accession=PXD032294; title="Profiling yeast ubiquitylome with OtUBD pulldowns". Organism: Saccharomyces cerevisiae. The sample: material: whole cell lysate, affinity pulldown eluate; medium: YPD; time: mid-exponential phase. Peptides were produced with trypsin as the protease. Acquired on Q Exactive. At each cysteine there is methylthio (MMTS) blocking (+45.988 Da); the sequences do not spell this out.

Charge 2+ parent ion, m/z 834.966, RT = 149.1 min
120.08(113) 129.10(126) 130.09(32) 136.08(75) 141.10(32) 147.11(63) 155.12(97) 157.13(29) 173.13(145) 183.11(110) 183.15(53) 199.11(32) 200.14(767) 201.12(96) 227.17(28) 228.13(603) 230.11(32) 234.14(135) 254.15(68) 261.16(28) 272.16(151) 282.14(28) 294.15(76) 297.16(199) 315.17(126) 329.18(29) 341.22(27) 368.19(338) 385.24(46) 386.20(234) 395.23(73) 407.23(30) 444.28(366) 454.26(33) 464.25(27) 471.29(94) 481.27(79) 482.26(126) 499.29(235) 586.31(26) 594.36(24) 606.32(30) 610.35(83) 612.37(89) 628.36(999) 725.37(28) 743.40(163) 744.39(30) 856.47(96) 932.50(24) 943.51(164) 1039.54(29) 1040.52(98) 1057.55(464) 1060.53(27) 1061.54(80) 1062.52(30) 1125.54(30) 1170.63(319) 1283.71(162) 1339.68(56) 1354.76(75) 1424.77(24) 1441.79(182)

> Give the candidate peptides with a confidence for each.
NISALINSLDPSPISK
Chance of being right: 0.90

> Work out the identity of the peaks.
- y1-H2O, 129.10
- y1-NH3, 130.09
- y1, 147.11
- internal IS-CO, 173.13
- internal IS-H2O, 183.11
- a2, 200.14
- internal IS, 201.12
- internal LI, 227.17
- b2, 228.13
- y2, 234.14
- internal ISA-H2O, 254.15
- internal ISA, 272.16
- internal PSP, 282.14
- b3-H2O, 297.16
- b3, 315.17
- internal LIN, 341.22
- b4-H2O, 368.19
- b4, 386.20
- internal PSPI, 395.23
- y4, 444.28
- a5, 471.29
- b5-H2O, 481.27
- b5-NH3, 482.26
- b5, 499.29
- b6-H2O, 594.36
- y6-H2O, 610.35
- b6, 612.37
- y6, 628.36
- y7-H2O, 725.37
- y7, 743.40
- y8, 856.47
- y9, 943.51
- y10-H2O, 1039.54
- y10-NH3, 1040.52
- y10, 1057.55
- y11, 1170.63
- y12, 1283.71
- y13, 1354.76
- y14-NH3, 1424.77
- y14, 1441.79

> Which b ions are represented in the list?
b2, b3, b4, b5 and b6.

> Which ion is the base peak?
m/z 628.36 is due to y6, that is, the last 6 residues (PSPISK), charge 1+.

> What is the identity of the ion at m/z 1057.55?
The ion at m/z 1057.55 is y10, corresponding to the last 10 residues (NSLDPSPISK), charge 1+.

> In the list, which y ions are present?
y1, y2, y4, y6, y7, y8, y9, y10, y11, y12, y13 and y14.